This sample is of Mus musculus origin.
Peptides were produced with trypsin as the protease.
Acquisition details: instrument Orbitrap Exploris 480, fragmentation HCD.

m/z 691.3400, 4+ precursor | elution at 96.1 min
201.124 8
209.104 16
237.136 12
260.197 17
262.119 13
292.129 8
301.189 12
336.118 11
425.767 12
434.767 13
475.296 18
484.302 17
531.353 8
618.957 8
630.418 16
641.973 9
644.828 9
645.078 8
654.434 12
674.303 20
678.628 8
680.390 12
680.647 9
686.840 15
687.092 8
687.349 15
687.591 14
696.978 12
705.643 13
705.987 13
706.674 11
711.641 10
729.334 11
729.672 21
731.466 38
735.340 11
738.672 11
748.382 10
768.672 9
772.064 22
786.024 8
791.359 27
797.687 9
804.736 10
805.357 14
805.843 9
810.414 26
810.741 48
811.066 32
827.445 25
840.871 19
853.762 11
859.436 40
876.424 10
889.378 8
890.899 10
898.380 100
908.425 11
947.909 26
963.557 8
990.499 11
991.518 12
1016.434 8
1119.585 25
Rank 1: DAFDAGERPSFDRDTDVHTVASLLK
Certainty: 90%
PTMs: none; Molecular formula: C119H184N34O42; Error: +0.1 ppm; Explained intensity: 50%; Cleavages seen: 11 of 24; Protein's organism: Mus musculus
Fragment assignments:
internal TV	201.124
internal VH	237.136
y2	260.197
y8-H2O++	425.767
y8++	434.767
y9-H2O++	475.296
y9++	484.302
y5	531.353
y6	630.418
y23++++	644.828
y23++++ 13C	645.078
precursor-H2O++++	686.840
precursor-NH3++++	687.092
b19+++	711.641
y7	731.466
y20+++	748.382
y21+++	772.064
y22+++	810.414
y22+++ 13C	810.741
b15++	840.871
y23+++	859.436
b16-H2O++	889.378
b16++	898.380
b17++	947.909
b18++	1016.434